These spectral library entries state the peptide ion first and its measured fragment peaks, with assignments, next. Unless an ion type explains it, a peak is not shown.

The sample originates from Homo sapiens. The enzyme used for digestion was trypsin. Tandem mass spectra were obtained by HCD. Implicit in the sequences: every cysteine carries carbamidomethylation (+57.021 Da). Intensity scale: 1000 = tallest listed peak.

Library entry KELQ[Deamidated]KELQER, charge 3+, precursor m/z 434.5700
175.12 = 692 = y1
240.13 = 566 = b2-18
241.12 = 193 = b2-17
258.15 = 168 = b2
304.16 = 381 = y2
401.73 = 162 = y6^2
415.19 = 177 = y3-17
428.90 = 1000 = p-17^3
432.22 = 568 = y3
457.24 = 147 = y7-18^2
482.26 = 154 = b4-18
500.28 = 77 = b4
522.79 = 397 = y8^2
545.31 = 724 = y4
578.31 = 465 = y9-18^2
587.31 = 489 = y9^2
674.35 = 612 = y5
802.44 = 194 = y6
931.49 = 213 = y7
Conf.: fairly high

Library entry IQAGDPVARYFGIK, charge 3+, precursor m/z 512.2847
120.08 = 302 = imm F
129.10 = 277 = y1-18
130.09 = 303 = y1-17
136.08 = 135 = imm Y
147.11 = 445 = y1
169.13 = 130 = PV-28 internal
197.13 = 98 = PV internal
214.15 = 74 = a2
225.12 = 616 = b2-17
242.15 = 1000 = b2
260.20 = 45 = y2
313.19 = 110 = b3
317.22 = 152 = y3
525.81 = 992 = y9^2
611.83 = 124 = y11^2
647.35 = 832 = y12^2
681.36 = 90 = b7
702.87 = 215 = y13-17^2
711.38 = 110 = y13^2
854.49 = 128 = y7
1050.61 = 185 = y9
Conf.: high

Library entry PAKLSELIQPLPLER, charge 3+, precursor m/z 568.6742
141.10 = 16 = a2
169.10 = 16 = b2
175.12 = 113 = y1
183.15 = 140 = PL-28 internal
199.18 = 57 = LI-28 internal
200.14 = 18 = AK internal
211.14 = 85 = PL internal
227.17 = 45 = LI internal
242.15 = 43 = IQ internal
257.65 = 96 = y4^2
297.19 = 55 = b3
330.16 = 29 = LSE internal
361.21 = 20 = b7-18^2
362.72 = 44 = y6^2
370.22 = 88 = b7^2
410.27 = 19 = b4
417.74 = 141 = y7-18^2
426.76 = 27 = b8^2
443.25 = 29 = LSEL internal
490.79 = 21 = b9^2
497.27 = 54 = y4-17
514.30 = 460 = y4
608.34 = 17 = b6-18
626.35 = 69 = b6
627.38 = 71 = y5
707.41 = 16 = y6-17
711.44 = 21 = a7
724.43 = 1000 = y6
739.43 = 272 = b7
834.50 = 20 = b8-18
835.46 = 146 = y7-17
852.51 = 174 = b8
Conf.: high

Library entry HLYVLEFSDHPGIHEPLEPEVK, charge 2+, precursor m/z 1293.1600
110.07 = 301 = imm H
120.08 = 109 = imm F
129.10 = 209 = y1-18
136.08 = 89 = imm Y
147.11 = 68 = y1
223.16 = 211 = a2
227.10 = 90 = EP internal
246.18 = 145 = y2
251.15 = 459 = b2
326.17 = 89 = PEV internal
396.20 = 139 = b3-18
414.21 = 236 = b3
472.28 = 1000 = y4
485.29 = 58 = a4
513.28 = 290 = b4
583.31 = 60 = y5-18
601.32 = 93 = y5
626.37 = 184 = b5
755.41 = 240 = b6
811.46 = 613 = y7
902.48 = 138 = b7
940.50 = 89 = y8
1057.52 = 244 = b18^2
1077.56 = 118 = y9
1104.54 = 371 = b9
1168.09 = 197 = y20^2
1170.57 = 179 = b20^2
1213.60 = 90 = a10
1220.11 = 152 = b21^2
1224.63 = 68 = y21^2
1241.60 = 306 = b10
1284.15 = 255 = p-18^2
1344.72 = 403 = y12
1481.78 = 266 = y13
1508.75 = 92 = b13
1645.82 = 80 = b14
1683.84 = 85 = y15
1774.86 = 253 = b15
1830.90 = 91 = y16
1959.96 = 60 = y17
2073.05 = 72 = y18
2114.04 = 206 = b18
Conf.: high

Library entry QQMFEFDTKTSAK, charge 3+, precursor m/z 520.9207
120.08 = 1000 = imm F
129.10 = 855 = y1-18
130.09 = 225 = y1-17
147.11 = 327 = y1
161.09 = 223 = TS-28 internal
189.09 = 78 = TS internal
230.15 = 178 = TK internal
239.12 = 99 = b2-18
240.10 = 299 = b2-17
249.12 = 310 = FE-28 internal
263.10 = 78 = FD internal
277.12 = 339 = FE internal
318.19 = 221 = y6^2
370.16 = 59 = b3-18
371.14 = 205 = b3-17
388.16 = 152 = b3
406.23 = 275 = y4
449.24 = 85 = y8^2
504.76 = 198 = y9-18^2
513.76 = 80 = y9^2
514.92 = 140 = p-18^3
515.25 = 160 = p-17^3
517.23 = 79 = b4-18
518.22 = 61 = b4-17
534.33 = 96 = y5
587.30 = 152 = y10^2
635.38 = 202 = y6
646.27 = 207 = b5-18
750.41 = 221 = y7
897.47 = 193 = y8
1026.51 = 83 = y9
Conf.: high